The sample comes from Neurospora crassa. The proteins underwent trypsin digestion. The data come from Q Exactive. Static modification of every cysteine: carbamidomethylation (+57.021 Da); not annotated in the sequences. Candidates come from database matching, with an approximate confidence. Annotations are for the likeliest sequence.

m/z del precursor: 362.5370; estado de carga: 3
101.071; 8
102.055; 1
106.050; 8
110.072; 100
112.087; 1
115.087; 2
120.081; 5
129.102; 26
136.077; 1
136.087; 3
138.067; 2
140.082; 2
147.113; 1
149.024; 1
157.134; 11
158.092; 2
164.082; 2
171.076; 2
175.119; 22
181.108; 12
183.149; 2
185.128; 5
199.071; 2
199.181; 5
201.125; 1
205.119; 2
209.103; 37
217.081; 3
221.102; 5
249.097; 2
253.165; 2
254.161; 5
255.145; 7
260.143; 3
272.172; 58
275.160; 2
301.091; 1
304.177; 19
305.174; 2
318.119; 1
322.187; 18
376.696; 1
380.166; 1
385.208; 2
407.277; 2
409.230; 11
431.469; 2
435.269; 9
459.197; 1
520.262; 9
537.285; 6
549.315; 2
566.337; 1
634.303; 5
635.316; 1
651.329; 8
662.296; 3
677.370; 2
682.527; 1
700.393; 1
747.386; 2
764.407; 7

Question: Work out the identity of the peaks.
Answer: 175.119 = y1 +R | 272.172 = y2 +P | 409.230 = y3 +H | 205.119 = y3²⁺ | 537.285 = y4 +Q | 651.329 = y5 +N | 764.407 = y6 +L | 209.103 = b2 +HA | 322.187 = b3 +L | 435.269 = b4 +L | 549.315 = b5 +N | 275.160 = b5²⁺ | 677.370 = b6 +Q | 158.092 = y1-NH3 | 254.161 = y2-H2O | 255.145 = y2-NH3 | 520.262 = y4-NH3 | 634.303 = y5-NH3 | 747.386 = y6-NH3 | 304.177 = b3-H2O | 181.108 = a2 | 407.277 = a4 | 157.134 = AL-CO internal | 185.128 = AL internal | 380.166 = NQH internal | 101.071 = Imm-Q | 110.072 = Imm-H | 112.087 = Imm-R-NH3

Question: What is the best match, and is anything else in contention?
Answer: HALLNQHPR (confident)

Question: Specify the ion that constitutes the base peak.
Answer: Ion Imm-H is the peak at m/z 110.072: the immonium ion of histidine.